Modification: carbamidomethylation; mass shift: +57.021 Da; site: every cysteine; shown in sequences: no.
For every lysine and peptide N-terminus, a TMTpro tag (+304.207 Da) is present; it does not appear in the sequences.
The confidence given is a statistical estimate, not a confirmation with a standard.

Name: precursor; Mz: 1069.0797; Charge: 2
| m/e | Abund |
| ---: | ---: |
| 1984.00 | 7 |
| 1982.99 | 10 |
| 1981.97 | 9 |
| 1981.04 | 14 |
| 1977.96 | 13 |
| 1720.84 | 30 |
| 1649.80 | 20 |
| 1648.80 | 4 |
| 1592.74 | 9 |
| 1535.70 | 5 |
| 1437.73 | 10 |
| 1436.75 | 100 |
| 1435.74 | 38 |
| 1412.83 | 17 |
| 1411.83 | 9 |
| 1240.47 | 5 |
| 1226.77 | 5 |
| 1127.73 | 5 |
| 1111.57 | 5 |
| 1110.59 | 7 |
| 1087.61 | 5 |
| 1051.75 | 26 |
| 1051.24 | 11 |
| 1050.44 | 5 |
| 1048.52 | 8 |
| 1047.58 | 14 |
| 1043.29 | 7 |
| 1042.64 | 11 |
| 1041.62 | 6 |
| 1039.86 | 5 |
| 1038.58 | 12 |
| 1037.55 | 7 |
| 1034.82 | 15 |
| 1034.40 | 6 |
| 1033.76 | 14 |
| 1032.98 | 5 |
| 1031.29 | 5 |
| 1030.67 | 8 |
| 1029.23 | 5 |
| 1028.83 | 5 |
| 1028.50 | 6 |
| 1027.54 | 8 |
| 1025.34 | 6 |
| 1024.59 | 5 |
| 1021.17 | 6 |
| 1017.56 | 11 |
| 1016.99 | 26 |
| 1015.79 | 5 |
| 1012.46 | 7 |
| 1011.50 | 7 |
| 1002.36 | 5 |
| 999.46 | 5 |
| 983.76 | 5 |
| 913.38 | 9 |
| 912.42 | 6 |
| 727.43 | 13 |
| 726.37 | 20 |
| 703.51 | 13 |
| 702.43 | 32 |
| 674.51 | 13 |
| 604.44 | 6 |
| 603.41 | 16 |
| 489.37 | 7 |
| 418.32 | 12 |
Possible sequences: {"LAGGVPVEVVADETTGYR": "very likely, 90%"}
Molecular formula: C88[13C]7H154N22[15N]2O31 | Precursor error: +2.9 ppm | Matched intensity: 28% | Bond coverage: 8 of 17 | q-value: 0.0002 | Residues whose order the peaks leave open: P6-E8, A11-D12, E13-R18
Fragment matches: b1 = 418.32, b2 = 489.37, b4 = 603.41, b4 M+1 = 604.44, a5 = 674.51, b5 = 702.43, b5 M+1 = 703.51, y6 = 726.37, y8 = 912.42, y9 = 1011.50, b8 = 1027.54, b8 M+1 = 1028.50, y10 = 1110.59, y10 M+1 = 1111.57, b12 = 1411.83, y13 = 1435.74, y16 = 1648.80

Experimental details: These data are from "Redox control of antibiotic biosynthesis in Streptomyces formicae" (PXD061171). Source species: Streptomyces formicae. Sample conditions: material: whole-cell biomass; medium: SFM agar; time: 5 days growth. The enzyme used for digestion was trypsin. Acquisition details: instrument Orbitrap Eclipse, fragmentation CID. Expect fragment mass errors of up to 0.5 m/z.